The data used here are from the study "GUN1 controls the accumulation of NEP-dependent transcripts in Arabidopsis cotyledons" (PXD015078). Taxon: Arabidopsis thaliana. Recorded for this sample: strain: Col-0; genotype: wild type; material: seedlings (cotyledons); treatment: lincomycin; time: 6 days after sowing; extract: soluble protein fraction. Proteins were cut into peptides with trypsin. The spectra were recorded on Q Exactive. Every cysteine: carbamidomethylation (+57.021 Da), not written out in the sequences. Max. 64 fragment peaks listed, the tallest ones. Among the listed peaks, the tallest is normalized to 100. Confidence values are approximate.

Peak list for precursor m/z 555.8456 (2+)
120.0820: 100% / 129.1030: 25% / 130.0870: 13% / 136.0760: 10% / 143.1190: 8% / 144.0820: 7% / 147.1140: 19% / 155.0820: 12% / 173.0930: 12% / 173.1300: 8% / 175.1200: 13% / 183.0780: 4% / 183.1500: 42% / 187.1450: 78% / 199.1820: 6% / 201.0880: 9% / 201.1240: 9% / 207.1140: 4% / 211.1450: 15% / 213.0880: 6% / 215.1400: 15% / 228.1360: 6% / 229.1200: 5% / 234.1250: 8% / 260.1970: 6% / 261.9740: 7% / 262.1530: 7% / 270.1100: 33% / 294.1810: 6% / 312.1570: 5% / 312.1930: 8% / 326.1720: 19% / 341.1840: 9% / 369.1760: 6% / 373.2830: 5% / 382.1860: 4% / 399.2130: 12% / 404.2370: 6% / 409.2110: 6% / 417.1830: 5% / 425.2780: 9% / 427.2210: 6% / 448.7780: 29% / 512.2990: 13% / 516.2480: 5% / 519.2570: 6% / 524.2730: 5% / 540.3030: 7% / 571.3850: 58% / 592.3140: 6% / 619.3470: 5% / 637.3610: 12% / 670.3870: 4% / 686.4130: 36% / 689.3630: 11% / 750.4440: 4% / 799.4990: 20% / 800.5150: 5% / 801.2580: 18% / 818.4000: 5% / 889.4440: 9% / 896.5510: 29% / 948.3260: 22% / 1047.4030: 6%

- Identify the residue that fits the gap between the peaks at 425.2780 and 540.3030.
  Subtraction gives 115.0250, which matches the residue mass of aspartate (D) (115.0269).

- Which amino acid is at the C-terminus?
  K, lysine.

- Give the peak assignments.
  y1 +K 147.11, y2 +L 260.20, y3 +L 373.28, y5 +PT 571.39, y6 +D 686.41, y7 +I 799.50, y8 +P 896.55, y8++ 448.78, b2 +TL 215.14, b3 +P 312.19, b4 +I 425.28, b5 +D 540.30, b6 +P 637.36, y1-H2O 129.10, y1-NH3 130.09, b3-H2O 294.18, b6-H2O 619.35, a2 187.15, internal PID 326.17, internal IDPT 427.22, internal PIDPT 524.27

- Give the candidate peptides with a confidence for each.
  * TLPIDPTLLK	confident